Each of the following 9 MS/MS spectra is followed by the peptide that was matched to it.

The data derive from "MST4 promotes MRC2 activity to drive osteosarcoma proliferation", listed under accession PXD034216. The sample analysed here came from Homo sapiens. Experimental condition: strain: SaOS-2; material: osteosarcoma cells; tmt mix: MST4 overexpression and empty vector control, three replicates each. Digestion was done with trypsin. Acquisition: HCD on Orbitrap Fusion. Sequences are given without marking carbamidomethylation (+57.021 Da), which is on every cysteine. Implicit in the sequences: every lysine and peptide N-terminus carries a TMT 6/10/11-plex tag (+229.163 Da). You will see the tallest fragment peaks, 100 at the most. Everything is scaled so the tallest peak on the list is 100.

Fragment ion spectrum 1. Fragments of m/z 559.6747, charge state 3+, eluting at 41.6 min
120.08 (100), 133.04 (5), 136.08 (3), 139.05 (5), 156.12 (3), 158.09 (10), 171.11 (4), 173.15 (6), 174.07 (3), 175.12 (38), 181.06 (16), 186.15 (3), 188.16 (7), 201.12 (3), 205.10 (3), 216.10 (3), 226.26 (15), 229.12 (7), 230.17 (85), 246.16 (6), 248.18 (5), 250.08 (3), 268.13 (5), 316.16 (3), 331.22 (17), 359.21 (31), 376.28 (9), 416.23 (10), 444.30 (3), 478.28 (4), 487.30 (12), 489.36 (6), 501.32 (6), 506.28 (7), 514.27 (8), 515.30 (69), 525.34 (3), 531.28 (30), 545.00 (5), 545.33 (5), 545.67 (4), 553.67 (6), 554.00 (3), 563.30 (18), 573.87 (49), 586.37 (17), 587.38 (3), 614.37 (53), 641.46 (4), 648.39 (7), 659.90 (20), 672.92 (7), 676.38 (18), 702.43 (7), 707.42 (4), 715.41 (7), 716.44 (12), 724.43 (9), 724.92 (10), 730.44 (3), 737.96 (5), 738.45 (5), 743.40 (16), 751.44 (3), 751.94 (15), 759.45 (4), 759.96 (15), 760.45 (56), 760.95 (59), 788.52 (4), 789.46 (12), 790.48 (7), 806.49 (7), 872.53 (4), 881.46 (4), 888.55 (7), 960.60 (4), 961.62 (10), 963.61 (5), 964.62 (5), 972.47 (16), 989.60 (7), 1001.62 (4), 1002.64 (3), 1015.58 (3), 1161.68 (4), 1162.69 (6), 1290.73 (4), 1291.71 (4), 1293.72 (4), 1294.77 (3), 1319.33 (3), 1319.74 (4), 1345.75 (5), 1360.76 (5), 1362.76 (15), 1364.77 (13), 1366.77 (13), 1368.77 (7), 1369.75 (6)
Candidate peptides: {"EFGLLKPTSAR": "confident"}
Peaks accounted for: 175.12 = y1; 246.16 = y2; 531.28 = y5; 888.55 = y6; 1001.62 = y7; 501.32 = y7^2; 586.37 = y9^2; 659.90 = y10^2; 359.21 = b1; 506.28 = b2; 563.30 = b3; 676.38 = b4; 789.46 = b5; 573.87 = b6^2; 672.92 = b8^2; 716.44 = b9^2; 751.94 = b10^2; 158.09 = y1-NH3; 316.16 = y3-NH3; 416.23 = y4-H2O; 514.27 = y5-NH3; 707.42 = b9-H2O^2; 331.22 = a1; 478.28 = a2; 648.39 = a4; 553.67 = precursor-H2O^3; 554.00 = precursor-NH3^3; 641.46 = GLLK internal; 120.08 = imm F; 230.17 = cleaved tag

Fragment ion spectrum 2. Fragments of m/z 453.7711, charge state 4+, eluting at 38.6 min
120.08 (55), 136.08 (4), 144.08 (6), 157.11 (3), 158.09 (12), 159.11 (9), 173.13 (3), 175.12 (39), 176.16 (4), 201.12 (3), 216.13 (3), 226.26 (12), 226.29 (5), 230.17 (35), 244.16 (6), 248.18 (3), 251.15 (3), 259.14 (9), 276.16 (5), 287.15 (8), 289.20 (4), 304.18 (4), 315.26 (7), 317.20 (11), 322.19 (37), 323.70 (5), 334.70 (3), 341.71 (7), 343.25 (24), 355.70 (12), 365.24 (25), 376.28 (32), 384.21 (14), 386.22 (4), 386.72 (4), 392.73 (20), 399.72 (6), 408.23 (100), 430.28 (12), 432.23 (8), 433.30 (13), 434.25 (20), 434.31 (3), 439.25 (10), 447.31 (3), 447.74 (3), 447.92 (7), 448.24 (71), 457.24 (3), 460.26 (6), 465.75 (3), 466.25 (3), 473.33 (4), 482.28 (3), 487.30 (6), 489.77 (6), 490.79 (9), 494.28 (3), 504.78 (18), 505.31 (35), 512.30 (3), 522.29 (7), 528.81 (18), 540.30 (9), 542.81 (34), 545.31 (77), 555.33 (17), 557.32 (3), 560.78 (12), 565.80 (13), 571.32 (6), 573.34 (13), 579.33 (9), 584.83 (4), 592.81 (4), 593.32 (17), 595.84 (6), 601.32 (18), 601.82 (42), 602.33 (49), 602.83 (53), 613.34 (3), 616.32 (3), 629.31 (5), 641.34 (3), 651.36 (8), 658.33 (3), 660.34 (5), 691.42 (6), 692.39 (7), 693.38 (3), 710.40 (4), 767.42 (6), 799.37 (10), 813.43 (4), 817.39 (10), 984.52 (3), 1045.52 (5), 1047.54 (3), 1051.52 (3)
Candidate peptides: {"TELHGQLISVEK": "confident"}
Peaks accounted for: 376.28 = y1; 505.31 = y2; 691.42 = y4; 460.26 = b2; 573.34 = b3; 710.40 = b4; 355.70 = b4^2; 767.42 = b5; 384.21 = b5^2; 448.24 = b6^2; 504.78 = b7^2; 487.30 = y2-H2O; 244.16 = y2-H2O^2; 555.33 = b3-H2O; 692.39 = b4-H2O; 595.84 = b9-H2O^2; 230.17 = cleaved tag

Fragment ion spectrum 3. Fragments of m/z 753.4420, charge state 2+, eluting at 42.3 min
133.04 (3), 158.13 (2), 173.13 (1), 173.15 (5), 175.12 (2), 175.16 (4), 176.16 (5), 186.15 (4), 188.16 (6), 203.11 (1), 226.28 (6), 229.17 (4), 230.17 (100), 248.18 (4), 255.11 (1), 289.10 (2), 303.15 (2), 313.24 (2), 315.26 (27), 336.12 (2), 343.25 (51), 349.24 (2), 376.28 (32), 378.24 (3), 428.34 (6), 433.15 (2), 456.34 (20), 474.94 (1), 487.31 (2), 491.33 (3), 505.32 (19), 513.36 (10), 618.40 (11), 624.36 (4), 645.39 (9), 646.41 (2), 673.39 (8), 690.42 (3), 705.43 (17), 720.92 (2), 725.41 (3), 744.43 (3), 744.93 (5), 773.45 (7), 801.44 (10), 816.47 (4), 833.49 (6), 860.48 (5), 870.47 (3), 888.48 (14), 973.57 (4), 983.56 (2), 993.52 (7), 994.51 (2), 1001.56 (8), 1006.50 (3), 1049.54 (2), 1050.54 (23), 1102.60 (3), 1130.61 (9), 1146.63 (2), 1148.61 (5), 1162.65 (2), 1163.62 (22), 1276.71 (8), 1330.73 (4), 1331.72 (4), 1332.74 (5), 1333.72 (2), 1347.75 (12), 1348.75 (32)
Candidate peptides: {"LLGCQSIEK": "confident"}
Peaks accounted for: 376.28 = y1; 505.32 = y2; 618.40 = y3; 705.43 = y4; 833.49 = y5; 993.52 = y6; 1050.54 = y7; 1163.62 = y8; 343.25 = b1; 456.34 = b2; 513.36 = b3; 673.39 = b4; 801.44 = b5; 888.48 = b6; 1001.56 = b7; 1130.61 = b8; 487.31 = y2-H2O; 816.47 = y5-NH3; 870.47 = b6-H2O; 983.56 = b7-H2O; 315.26 = a1; 428.34 = a2; 645.39 = a4; 773.45 = a5; 860.48 = a6; 973.57 = a7; 744.43 = precursor-H2O^2; 744.93 = precursor-NH3^2; 289.10 = CQ internal; 433.15 = GCQS internal; 133.04 = imm C(cam); 230.17 = cleaved tag

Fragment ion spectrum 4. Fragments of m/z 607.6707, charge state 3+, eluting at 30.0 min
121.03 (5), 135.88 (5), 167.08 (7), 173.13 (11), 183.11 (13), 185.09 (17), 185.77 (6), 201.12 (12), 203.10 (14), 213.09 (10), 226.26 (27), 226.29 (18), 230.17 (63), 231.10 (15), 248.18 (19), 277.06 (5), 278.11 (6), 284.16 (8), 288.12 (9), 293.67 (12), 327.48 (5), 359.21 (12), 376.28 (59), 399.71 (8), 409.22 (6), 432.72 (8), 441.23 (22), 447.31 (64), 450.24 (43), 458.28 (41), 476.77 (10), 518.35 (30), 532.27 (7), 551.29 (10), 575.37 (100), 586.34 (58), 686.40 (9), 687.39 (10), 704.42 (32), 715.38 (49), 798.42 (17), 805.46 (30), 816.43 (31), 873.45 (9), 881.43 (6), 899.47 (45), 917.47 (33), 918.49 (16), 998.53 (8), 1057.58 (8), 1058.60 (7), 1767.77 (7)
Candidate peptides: {"EVQETTVTEGAAK": "confident"}
Peaks accounted for: 376.28 = y1; 447.31 = y2; 518.35 = y3; 575.37 = y4; 704.42 = y5; 805.46 = y6; 359.21 = b1; 458.28 = b2; 586.34 = b3; 715.38 = b4; 816.43 = b5; 917.47 = b6; 686.40 = y5-H2O; 798.42 = b5-H2O; 899.47 = b6-H2O; 998.53 = b7-H2O; 173.13 = TV-CO internal; 183.11 = TV-H2O internal; 185.09 = TT-H2O internal; 201.12 = TV internal; 203.10 = TT internal; 213.09 = ET-H2O internal; 231.10 = ET internal; 288.12 = TEG internal; 230.17 = cleaved tag

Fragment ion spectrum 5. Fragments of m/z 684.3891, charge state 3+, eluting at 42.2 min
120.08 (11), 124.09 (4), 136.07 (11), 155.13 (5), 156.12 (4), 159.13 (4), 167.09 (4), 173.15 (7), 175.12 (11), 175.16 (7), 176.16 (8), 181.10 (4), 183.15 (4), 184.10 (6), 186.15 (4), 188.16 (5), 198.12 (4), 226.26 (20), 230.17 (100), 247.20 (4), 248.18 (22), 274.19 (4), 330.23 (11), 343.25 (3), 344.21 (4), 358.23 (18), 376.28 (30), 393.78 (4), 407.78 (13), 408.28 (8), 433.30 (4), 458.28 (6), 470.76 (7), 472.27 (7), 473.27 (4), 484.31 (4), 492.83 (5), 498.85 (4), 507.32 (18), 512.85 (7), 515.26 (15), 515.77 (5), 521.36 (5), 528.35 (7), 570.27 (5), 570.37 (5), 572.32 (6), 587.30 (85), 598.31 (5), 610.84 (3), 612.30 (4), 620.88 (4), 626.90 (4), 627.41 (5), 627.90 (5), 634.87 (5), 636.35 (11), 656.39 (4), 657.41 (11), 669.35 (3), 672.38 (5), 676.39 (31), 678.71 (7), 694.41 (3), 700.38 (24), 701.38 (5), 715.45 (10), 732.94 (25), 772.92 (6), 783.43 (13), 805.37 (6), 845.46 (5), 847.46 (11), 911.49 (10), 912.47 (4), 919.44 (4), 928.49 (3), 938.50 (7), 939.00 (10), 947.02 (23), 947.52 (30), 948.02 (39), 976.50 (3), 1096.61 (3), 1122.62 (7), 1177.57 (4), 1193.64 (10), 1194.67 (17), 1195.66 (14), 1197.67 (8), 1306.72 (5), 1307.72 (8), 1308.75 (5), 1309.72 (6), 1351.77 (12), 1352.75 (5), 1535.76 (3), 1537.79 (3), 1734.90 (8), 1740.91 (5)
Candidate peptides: {"QNDIPNKFEMK": "confident"}
Peaks accounted for: 376.28 = y1; 507.32 = y2; 636.35 = y3; 783.43 = y4; 1351.77 = y7; 676.39 = y7^2; 732.94 = y8^2; 847.46 = y10^2; 358.23 = b1; 472.27 = b2; 587.30 = b3; 700.38 = b4; 911.49 = b6; 634.87 = b7^2; 772.92 = b9^2; 570.27 = b3-NH3; 330.23 = a1; 672.38 = a4; 678.71 = precursor-NH3^3; 120.08 = imm F; 230.17 = cleaved tag

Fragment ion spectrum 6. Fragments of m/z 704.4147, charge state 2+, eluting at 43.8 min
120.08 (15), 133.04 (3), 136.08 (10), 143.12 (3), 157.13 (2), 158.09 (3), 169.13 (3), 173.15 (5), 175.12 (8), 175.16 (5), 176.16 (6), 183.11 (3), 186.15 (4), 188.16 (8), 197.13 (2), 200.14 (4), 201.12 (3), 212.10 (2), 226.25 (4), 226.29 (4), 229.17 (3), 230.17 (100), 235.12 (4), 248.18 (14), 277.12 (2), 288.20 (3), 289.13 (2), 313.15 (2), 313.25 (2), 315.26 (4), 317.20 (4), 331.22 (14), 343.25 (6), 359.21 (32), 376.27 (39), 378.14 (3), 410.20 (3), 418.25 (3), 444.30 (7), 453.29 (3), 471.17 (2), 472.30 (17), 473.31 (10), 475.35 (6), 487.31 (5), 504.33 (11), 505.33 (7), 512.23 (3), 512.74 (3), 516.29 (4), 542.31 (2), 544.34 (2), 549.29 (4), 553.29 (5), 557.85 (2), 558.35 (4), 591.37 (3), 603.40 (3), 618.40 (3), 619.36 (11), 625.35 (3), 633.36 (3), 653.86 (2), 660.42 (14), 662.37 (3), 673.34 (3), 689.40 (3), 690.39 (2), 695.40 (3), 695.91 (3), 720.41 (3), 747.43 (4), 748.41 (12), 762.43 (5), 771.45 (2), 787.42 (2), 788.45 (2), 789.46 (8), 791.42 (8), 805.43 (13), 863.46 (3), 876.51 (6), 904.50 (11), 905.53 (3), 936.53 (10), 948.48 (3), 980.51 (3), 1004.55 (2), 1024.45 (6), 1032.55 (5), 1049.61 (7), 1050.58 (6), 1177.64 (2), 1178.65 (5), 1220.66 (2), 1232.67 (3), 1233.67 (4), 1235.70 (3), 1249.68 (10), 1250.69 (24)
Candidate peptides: {"ELFEGVQK": "confident"}
Peaks accounted for: 376.27 = y1; 504.33 = y2; 603.40 = y3; 660.42 = y4; 789.46 = y5; 936.53 = y6; 1049.61 = y7; 359.21 = b1; 472.30 = b2; 619.36 = b3; 748.41 = b4; 805.43 = b5; 904.50 = b6; 1032.55 = b7; 487.31 = y2-NH3; 771.45 = y5-H2O; 787.42 = b5-H2O; 331.22 = a1; 444.30 = a2; 591.37 = a3; 720.41 = a4; 695.40 = precursor-H2O^2; 695.91 = precursor-NH3^2; 120.08 = imm F; 230.17 = cleaved tag

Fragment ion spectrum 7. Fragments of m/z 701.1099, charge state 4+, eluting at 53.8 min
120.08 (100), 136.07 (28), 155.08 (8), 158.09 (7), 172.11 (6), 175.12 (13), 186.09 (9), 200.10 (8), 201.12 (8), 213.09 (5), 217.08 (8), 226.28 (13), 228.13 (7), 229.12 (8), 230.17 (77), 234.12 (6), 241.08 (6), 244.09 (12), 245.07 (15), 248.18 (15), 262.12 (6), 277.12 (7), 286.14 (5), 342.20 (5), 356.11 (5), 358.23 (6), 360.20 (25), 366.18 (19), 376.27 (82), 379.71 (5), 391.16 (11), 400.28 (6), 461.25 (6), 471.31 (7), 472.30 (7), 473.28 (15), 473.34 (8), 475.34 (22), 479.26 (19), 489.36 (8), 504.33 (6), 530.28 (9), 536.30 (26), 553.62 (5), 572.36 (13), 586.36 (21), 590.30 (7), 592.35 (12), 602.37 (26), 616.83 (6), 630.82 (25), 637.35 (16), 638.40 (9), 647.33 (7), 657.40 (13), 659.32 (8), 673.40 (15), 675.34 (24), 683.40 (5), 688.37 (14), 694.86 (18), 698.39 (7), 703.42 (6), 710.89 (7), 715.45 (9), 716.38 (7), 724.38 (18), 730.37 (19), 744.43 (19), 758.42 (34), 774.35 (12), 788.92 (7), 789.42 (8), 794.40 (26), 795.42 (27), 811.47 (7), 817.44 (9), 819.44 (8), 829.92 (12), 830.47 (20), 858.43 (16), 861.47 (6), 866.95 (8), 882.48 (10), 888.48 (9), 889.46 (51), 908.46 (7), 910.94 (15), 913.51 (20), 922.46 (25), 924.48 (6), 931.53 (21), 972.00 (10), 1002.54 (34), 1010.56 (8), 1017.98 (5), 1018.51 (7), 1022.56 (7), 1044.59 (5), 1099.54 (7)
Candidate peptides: {"SDYDREALLGVQEDVDEYVK": "fairly confident"}
Peaks accounted for: 376.27 = y1; 475.34 = y2; 638.40 = y3; 882.48 = y5; 590.30 = b8^2; 675.34 = b10^2; 788.92 = b12^2; 910.94 = b14^2; 1017.98 = b16^2; 716.38 = b11-NH3^2; 136.07 = imm Y; 230.17 = cleaved tag; 789.42 = b12^2 M+1

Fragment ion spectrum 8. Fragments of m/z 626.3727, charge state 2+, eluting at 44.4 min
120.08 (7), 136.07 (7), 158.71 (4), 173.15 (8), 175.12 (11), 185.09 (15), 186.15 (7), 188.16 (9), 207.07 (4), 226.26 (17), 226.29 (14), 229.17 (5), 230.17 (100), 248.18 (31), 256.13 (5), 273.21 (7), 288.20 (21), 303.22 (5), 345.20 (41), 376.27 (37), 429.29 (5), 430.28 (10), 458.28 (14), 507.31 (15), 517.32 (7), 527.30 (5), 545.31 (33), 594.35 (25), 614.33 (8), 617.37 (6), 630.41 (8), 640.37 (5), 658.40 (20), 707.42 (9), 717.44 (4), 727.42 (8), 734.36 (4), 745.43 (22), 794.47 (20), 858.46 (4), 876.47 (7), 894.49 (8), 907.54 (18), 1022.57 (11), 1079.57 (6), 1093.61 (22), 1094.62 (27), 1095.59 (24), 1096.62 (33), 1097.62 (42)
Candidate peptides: {"DLSLSMK": "confident"}
Peaks accounted for: 376.27 = y1; 507.31 = y2; 594.35 = y3; 707.42 = y4; 794.47 = y5; 907.54 = y6; 345.20 = b1; 458.28 = b2; 545.31 = b3; 658.40 = b4; 745.43 = b5; 876.47 = b6; 527.30 = b3-H2O; 727.42 = b5-H2O; 858.46 = b6-H2O; 430.28 = a2; 517.32 = a3; 717.44 = a5; 617.37 = precursor-H2O^2; 230.17 = cleaved tag

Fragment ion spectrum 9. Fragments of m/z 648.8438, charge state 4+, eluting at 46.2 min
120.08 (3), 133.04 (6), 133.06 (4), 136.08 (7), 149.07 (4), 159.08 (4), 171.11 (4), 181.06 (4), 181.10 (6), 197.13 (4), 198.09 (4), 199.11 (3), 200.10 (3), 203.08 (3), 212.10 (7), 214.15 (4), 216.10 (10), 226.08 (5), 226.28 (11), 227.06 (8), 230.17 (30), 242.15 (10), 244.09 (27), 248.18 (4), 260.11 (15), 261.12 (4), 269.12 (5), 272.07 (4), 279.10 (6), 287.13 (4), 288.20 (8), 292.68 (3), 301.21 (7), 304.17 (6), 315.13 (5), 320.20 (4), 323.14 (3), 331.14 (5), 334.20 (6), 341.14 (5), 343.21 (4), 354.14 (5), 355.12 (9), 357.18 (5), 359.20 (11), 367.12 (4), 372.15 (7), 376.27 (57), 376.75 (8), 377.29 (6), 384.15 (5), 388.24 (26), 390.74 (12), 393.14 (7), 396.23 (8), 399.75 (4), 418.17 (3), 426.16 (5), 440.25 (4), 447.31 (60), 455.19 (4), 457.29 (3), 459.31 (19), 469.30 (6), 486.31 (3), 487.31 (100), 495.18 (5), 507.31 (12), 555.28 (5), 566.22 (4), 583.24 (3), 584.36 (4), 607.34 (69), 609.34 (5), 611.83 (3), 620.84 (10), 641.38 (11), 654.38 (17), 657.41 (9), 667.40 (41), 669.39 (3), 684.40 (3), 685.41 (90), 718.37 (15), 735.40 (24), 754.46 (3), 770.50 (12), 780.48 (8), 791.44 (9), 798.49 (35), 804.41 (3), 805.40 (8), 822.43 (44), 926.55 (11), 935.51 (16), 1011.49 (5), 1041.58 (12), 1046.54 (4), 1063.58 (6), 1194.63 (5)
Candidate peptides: {"ASVPTIQDQASAMQLSQCAK": "confident"}
Peaks accounted for: 376.27 = y1; 447.31 = y2; 607.34 = y3; 304.17 = y3^2; 735.40 = y4; 822.43 = y5; 935.51 = y6; 1063.58 = y7; 301.21 = b1; 388.24 = b2; 487.31 = b3; 584.36 = b4; 685.41 = b5; 798.49 = b6; 926.55 = b7; 1041.58 = b8; 718.37 = y4-NH3; 805.40 = y5-NH3; 1046.54 = y7-NH3; 469.30 = b3-H2O; 667.40 = b5-H2O; 780.48 = b6-H2O; 459.31 = a3; 657.41 = a5; 770.50 = a6; 159.08 = AS internal; 171.11 = PT-CO internal; 181.10 = PT-H2O internal; 197.13 = VP internal; 198.09 = SQ-H2O internal; 199.11 = PT internal; 200.10 = QA internal; 203.08 = AM internal; 214.15 = IQ-CO internal; 216.10 = SQ internal; 242.15 = IQ internal; 244.09 = QD internal; 260.11 = MQ internal; 269.12 = QAS-H2O internal; 287.13 = QAS internal; 315.13 = DQA internal; 331.14 = AMQ internal; 357.18 = IQD internal; 372.15 = QDQ internal; 418.17 = SAMQ internal; 440.25 = PTIQ internal; 555.28 = PTIQD internal; 133.04 = imm C(cam); 230.17 = cleaved tag